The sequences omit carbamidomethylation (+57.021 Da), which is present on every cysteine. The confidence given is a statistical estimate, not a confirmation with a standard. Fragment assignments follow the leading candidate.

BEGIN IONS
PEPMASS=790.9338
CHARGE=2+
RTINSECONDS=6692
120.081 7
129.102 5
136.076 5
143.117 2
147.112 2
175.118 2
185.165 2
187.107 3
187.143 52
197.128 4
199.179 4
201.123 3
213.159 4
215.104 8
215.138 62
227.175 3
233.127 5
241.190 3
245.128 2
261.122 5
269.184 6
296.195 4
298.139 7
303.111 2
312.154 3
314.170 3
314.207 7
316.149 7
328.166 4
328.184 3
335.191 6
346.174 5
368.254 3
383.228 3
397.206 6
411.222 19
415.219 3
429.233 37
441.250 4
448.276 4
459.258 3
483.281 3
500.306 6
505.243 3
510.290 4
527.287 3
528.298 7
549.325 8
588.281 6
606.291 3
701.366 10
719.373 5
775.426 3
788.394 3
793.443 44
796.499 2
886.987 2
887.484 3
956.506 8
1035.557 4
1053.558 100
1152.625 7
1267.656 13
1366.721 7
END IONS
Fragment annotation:
| m/z | ion |
|---|---|
| 147.112 | y1 |
| 335.191 | y3 |
| 448.276 | y4 |
| 549.325 | y5 |
| 793.443 | y7 |
| 956.506 | y8 |
| 1053.558 | y9 |
| 527.287 | y9^2+ |
| 1152.625 | y10 |
| 1267.656 | y11 |
| 1366.721 | y12 |
| 215.138 | b2 |
| 314.207 | b3 |
| 429.233 | b4 |
| 528.298 | b5 |
| 129.102 | y1-H2O |
| 775.426 | y7-H2O |
| 1035.557 | y9-H2O |
| 197.128 | b2-H2O |
| 296.195 | b3-H2O |
| 411.222 | b4-H2O |
| 510.290 | b5-H2O |
| 187.143 | a2 |
| 500.306 | a5 |
| 185.165 | internal-LV-CO |
| 187.107 | internal-VD-CO |
| 201.123 | internal-IS |
| 213.159 | internal-LV |
| 215.104 | internal-VD |
| 233.127 | internal-PY-CO |
| 245.128 | internal-PF |
| 261.122 | internal-PY |
| 312.154 | internal-DVP |
| 314.170 | internal-VDV |
| 328.166 | internal-PFT-H2O |
| 328.184 | internal-LVD |
| 346.174 | internal-PFT |
| 459.258 | internal-PFTI |
| 505.243 | internal-PYPF |
| 606.291 | internal-PYPFT |
| 719.373 | internal-PYPFTI |
| 120.081 | imm(F) |
| 136.076 | imm(Y) |
Ranked matches:
* TLVDVPYPFTISTK	99%
PTMs: none
Molecular formula: C75H117N15O22
Bond coverage: 10 of 13
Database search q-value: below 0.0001
From protein: DUF177 domain-containing protein (BATR1942_05325, A0ABN3Z984)
Residues: 70-83
Species: Bacillus atrophaeus
Stretches of unproven order: T1-L2, P8-F9, S12-T13

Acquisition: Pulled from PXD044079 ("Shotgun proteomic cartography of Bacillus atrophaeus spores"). The biological material was derived from Bacillus atrophaeus ATCC 9372. Recorded for this sample: strain: ATCC 9372; material: spores; extract: SDS-PAGE single band, trypsin digest. The proteins were cleaved with trypsin. What were the spectra measured on? Q Exactive HF.